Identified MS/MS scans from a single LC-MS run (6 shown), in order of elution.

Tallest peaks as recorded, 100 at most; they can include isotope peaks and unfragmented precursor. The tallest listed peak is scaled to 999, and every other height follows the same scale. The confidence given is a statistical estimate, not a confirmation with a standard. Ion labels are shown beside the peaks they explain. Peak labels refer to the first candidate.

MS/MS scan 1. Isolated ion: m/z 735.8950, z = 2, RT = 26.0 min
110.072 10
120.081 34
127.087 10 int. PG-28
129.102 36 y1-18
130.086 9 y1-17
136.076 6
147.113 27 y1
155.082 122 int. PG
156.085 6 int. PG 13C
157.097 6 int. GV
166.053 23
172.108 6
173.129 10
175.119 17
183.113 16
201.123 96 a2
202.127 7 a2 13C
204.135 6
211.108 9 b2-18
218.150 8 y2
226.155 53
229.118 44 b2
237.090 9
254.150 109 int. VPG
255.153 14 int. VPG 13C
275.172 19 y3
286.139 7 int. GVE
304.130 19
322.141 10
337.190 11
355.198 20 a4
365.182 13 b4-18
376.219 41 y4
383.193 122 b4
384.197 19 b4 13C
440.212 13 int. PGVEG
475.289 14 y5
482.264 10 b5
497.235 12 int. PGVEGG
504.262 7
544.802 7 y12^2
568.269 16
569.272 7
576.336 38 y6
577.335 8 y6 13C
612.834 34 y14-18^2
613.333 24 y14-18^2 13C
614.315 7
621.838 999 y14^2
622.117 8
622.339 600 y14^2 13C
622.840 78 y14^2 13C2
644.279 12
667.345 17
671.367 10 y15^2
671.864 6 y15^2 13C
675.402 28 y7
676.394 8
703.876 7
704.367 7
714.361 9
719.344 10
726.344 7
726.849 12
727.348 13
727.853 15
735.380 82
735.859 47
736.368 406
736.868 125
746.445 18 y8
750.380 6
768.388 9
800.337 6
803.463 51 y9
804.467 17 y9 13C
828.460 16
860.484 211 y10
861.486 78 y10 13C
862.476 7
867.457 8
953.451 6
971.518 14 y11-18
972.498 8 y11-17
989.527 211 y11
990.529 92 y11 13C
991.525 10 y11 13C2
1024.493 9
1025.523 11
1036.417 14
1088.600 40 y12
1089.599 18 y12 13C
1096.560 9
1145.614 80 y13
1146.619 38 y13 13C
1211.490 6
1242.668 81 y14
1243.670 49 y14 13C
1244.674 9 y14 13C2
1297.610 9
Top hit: EVPGVEGGAVTVTGAK (confidence 0.99)

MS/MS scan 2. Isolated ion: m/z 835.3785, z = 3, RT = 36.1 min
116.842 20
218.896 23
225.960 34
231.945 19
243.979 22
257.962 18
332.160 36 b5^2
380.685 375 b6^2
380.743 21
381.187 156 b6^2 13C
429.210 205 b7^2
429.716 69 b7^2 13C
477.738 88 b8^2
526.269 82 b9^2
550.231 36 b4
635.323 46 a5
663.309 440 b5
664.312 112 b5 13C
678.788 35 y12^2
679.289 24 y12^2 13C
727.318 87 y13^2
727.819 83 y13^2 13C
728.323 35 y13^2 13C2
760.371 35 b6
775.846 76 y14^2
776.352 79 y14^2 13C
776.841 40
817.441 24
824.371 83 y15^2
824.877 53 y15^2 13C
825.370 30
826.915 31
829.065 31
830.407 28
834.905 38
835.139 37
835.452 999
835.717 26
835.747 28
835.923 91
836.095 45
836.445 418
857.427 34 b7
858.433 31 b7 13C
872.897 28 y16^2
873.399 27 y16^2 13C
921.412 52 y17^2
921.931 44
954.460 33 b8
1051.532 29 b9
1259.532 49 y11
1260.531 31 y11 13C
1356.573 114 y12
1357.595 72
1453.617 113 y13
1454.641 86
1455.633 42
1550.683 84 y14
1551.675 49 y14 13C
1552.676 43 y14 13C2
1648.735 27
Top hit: RDDYLPPPPPPPYSEDESMSSK (confidence 0.90)

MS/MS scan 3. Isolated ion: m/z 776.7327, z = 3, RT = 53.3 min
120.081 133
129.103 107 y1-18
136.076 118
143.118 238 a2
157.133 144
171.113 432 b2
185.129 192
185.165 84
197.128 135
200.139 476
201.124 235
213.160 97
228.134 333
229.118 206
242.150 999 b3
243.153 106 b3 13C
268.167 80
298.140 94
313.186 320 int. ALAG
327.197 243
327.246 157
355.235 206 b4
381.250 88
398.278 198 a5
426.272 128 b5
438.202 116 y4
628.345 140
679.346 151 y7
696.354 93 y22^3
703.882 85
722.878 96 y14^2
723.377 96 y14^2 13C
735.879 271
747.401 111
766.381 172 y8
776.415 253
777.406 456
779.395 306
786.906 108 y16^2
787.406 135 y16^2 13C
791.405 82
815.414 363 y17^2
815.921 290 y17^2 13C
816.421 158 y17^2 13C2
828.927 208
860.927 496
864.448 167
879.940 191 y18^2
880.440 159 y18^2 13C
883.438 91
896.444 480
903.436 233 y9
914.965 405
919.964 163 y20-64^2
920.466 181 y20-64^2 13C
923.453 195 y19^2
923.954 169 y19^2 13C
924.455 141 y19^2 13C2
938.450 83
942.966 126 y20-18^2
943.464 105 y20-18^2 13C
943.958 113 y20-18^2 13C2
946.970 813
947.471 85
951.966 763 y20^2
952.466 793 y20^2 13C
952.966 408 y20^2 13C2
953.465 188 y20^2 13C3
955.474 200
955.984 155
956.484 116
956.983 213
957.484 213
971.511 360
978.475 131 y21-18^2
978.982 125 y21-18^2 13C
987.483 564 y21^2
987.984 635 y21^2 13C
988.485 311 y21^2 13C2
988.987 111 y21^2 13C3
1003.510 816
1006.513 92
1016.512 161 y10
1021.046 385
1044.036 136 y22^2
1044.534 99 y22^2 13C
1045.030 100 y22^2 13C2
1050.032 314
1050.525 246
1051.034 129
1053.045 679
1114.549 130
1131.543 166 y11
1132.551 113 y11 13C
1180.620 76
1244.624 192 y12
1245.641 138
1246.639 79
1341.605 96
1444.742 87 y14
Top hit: GLALAGSEGGASILDLHSGALSM(ox)GK (confidence 0.99)

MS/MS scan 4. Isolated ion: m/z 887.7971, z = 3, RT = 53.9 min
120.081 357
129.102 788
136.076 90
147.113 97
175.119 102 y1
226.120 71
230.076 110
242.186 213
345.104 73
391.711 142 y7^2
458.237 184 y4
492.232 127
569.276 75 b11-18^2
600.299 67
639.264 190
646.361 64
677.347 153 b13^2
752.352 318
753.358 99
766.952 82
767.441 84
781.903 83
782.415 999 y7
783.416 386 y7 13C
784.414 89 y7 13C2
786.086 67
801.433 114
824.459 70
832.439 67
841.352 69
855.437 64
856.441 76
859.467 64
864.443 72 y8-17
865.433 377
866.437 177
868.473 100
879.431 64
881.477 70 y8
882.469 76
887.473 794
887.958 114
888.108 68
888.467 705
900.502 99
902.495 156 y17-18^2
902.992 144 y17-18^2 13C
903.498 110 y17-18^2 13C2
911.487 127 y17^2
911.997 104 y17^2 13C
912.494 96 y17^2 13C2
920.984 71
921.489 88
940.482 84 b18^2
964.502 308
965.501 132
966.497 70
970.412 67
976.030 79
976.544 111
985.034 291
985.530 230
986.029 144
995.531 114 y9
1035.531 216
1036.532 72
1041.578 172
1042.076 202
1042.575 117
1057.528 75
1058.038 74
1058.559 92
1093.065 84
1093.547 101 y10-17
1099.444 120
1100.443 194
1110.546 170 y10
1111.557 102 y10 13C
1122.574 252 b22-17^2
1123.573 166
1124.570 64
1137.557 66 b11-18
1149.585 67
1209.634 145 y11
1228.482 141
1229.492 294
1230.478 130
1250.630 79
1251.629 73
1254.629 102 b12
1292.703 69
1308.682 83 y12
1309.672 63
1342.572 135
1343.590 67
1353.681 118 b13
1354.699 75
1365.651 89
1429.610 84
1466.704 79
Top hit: EKPLEADGIDSVVVVDNVPQVGPER (confidence 0.98)

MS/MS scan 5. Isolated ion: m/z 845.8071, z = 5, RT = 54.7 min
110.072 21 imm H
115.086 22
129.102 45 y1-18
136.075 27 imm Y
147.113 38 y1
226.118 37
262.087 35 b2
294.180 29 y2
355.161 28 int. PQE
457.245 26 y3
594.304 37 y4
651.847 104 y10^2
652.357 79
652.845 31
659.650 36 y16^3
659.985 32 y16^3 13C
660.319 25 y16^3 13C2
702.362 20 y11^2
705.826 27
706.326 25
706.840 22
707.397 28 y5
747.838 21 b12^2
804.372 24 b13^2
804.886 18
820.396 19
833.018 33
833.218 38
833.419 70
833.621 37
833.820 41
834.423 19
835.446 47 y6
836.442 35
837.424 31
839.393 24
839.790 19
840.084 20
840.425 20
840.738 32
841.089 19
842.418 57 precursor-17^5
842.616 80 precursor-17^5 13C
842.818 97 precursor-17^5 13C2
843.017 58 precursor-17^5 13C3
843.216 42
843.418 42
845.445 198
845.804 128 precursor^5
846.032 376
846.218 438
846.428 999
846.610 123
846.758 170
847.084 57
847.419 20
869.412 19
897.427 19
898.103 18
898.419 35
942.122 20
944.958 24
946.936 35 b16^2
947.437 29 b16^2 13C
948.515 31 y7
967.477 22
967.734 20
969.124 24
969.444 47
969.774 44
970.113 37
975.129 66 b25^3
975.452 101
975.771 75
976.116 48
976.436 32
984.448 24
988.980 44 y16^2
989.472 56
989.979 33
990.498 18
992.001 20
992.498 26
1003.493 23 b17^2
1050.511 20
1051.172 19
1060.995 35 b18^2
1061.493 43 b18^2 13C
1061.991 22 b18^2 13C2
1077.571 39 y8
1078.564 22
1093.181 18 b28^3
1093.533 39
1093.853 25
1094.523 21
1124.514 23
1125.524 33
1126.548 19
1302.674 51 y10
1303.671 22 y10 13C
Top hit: NM(ox)VQDKDHIMEHLEGVIDKPETDMTPQELQLHYFK (confidence 0.90); NMVQDKDHIM(ox)EHLEGVIDKPETDMTPQELQLHYFK (confidence 0.05)

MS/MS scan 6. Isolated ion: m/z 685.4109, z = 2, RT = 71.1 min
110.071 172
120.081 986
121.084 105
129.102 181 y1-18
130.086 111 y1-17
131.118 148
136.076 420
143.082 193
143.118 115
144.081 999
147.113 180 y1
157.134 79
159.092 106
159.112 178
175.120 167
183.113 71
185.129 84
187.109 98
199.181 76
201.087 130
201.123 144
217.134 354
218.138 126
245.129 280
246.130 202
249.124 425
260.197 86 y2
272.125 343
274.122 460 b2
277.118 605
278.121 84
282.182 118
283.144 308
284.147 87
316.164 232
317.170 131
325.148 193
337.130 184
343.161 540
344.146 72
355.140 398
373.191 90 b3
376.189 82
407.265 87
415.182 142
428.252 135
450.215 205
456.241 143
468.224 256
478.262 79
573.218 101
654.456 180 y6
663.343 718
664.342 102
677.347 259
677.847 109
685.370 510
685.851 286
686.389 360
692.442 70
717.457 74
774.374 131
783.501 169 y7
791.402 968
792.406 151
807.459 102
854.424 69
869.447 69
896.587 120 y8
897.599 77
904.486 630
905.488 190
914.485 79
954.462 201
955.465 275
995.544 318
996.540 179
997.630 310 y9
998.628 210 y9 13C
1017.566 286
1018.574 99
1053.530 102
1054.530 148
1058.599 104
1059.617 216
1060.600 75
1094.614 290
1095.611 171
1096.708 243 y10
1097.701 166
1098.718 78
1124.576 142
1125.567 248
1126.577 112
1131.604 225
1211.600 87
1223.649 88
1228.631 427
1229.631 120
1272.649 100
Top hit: LC(cam)VTIEPALLLK (confidence 0.90)

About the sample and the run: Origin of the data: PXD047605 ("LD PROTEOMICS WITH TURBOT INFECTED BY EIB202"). Material from Scophthalmus maximus was analysed. Sample details: material: liver lipid droplets; time: 48 hours post-injection; treatment: PBS injection (control). The enzyme used for digestion was trypsin. Spectra were recorded on Q Exactive HF using HCD fragmentation.